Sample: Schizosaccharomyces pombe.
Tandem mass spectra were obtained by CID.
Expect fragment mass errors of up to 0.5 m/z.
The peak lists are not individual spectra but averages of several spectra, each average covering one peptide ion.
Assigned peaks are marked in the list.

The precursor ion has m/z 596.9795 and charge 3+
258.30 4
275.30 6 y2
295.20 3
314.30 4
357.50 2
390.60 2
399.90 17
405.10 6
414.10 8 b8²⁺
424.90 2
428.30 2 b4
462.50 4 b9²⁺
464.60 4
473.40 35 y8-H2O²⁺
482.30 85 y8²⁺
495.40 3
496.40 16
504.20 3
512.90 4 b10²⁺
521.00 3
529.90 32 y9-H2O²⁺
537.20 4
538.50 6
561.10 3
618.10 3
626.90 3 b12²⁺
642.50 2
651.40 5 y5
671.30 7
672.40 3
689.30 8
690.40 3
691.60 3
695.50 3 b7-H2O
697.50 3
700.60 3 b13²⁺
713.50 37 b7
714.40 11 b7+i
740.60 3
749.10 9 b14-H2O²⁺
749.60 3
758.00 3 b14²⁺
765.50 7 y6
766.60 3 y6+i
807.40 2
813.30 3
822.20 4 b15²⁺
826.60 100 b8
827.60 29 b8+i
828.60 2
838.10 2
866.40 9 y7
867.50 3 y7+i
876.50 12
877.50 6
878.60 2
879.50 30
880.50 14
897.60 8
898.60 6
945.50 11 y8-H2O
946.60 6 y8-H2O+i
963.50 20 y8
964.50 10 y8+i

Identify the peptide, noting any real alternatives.
ASLRLGDIPTNNFDQK - 0.99

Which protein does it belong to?
Heat shock protein 60, mitochondrial (hsp60, Q09864), residues 454 to 469.

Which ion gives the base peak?
The ion b8 gives the peak at m/z 826.60; it corresponds to the first 8 residues (ASLRLGDI), charge 1+.

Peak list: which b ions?
b4, b7, b8, b9, b10, b12, b13, b14 and b15.

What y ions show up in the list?
y2, y5, y6, y7 and y8.